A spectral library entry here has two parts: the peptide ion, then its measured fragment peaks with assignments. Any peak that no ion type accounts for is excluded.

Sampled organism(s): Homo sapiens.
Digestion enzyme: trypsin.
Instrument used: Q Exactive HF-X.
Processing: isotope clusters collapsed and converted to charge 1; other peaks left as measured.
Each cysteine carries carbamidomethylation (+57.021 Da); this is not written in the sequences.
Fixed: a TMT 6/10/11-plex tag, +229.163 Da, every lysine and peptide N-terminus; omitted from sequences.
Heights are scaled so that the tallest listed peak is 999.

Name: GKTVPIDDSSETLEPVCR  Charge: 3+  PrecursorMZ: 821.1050
<pre>
816.573   999 [a4]
844.568   993 [b4]
531.272   601 [y4]
745.499   525 [b3]
1284.760   447 [b8]
1169.733   430 [b7]
230.171   374 [intact tag]
1617.746   264 [y14]
717.504   239 [a3]
1177.555   217 [y10]
175.120   197 [y1]
874.448   192 [y7]
1587.870   187 [b11]
1292.581   174 [y11]
1054.706   172 [b6]
1407.609   148 [y12]
1670.906   144 [b12-H2O]
514.246   143 [y4-NH3]
318.124   131 [y2-NH3]
1371.792   130 [b9]
1026.711   124 [a6]
1688.917   113 [b12]
660.315   110 [y5]
183.150   109 [PI-CO internal]
773.400   106 [y6]
1458.826   103 [b10]
1090.523   98 [y9]
644.452   83 [b2]
941.621   75 [b5]
1003.491   70 [y8]
1440.813   69 [b10-H2O]
326.172   65 [PID internal]
441.199   61 [PIDD internal]
616.457   60 [a2]
335.151   58 [y2]
1559.873   55 [a11]
1931.043   53 [b14]
1430.830   53 [a10]
169.134   49 [VP-CO internal]
1569.860   49 [b11-H2O]
102.055   41 [imm E]
1520.693   40 [y13]
727.489   38 [b3-H2O]
197.129   37 [VP internal]
357.160   37 [PVC internal]
211.145   35 [PI internal]
826.557   33 [b4-H2O]
</pre>
Confidence in the match: 99%

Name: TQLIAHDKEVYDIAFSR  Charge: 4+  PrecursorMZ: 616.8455
<pre>
110.072   999 [imm H]
572.362   788 [b3]
459.278   695 [b2]
230.171   572 [intact tag]
593.343   422 [y5]
1494.872   363 [b9]
175.119   355 [y1]
685.446   348 [b4]
756.484   282 [b5]
1456.804   268 [y10]
1571.832   249 [y11]
871.434   219 [y7]
1872.032   217 [b12]
1708.891   209 [y12]
1779.928   202 [y13]
480.258   185 [y4]
544.367   184 [a3]
120.081   168 [imm F]
708.369   157 [y6]
1365.829   148 [b8]
1008.571   146 [b7]
1466.878   145 [a9]
331.218   143 [b1]
739.395   132 [HDKE internal]
253.094   131 [HD internal]
1565.945   90 [a10]
136.076   90 [imm Y]
970.502   88 [y8]
1593.942   86 [b10]
245.125   83 [y2-NH3]
158.093   80 [y1-NH3]
602.337   61 [DKE internal]
409.221   59 [y3]
209.104   57 [AH internal]
431.284   57 [a2]
181.109   55 [AH-CO internal]
1099.544   54 [y9]
392.196   52 [y3-NH3]
</pre>
Confidence in the match: 99%

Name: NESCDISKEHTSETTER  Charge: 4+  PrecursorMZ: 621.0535
<pre>
835.347   999 [b5]
110.071   745 [imm H]
1521.765   626 [b9]
722.333   518 [y6]
230.171   505 [intact tag]
823.381   498 [y7]
175.119   462 [y1]
560.289   412 [b3]
473.257   366 [b2]
1533.775   352 [y11]
1392.723   323 [b8]
1493.770   318 [a9]
1516.760   243 [y11-NH3]
344.214   203 [b1]
960.441   177 [y8]
635.301   170 [y5]
133.043   168 [imm C(cam)]
574.341   164 [SKE internal]
1658.823   161 [b10]
1630.833   154 [a10]
1364.726   141 [a8]
542.279   140 [b3-H2O]
1646.858   138 [y12]
102.055   124 [imm E]
445.298   115 [SK internal]
1515.766   100 [y11-H2O]
427.288   99 [SK-H2O internal]
1628.846   93 [y12-H2O]
720.320   90 [b4]
532.294   90 [a3]
1446.745   90 [y10]
221.104   84 [HT-H2O internal]
948.431   76 [b6]
158.093   76 [y1-NH3]
445.262   72 [a2]
1035.461   70 [b7]
1759.874   63 [b11]
805.372   63 [y7-H2O]
1828.892   62 [b12-H2O]
405.210   61 [y3]
276.065   60 [CD internal]
487.309   58 [KE internal]
692.323   55 [a4]
267.109   51 [EH internal]
201.124   51 [IS internal]
239.114   50 [HT internal]
1089.482   49 [y9]
</pre>
Confidence in the match: 99%

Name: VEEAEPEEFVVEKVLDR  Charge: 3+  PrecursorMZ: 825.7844
<pre>
230.171   999 [intact tag]
175.119   403 [y1]
2475.349   320 [precursor]
120.081   230 [imm F]
787.406   199 [b5]
1688.947   126 [y12]
329.240   77 [b1]
1087.670   71 [y7]
356.147   66 [EPE internal]
658.363   66 [b4]
301.245   61 [a1]
587.326   60 [b3]
102.055   59 [imm E]
859.561   57 [y5]
</pre>
Confidence in the match: 99%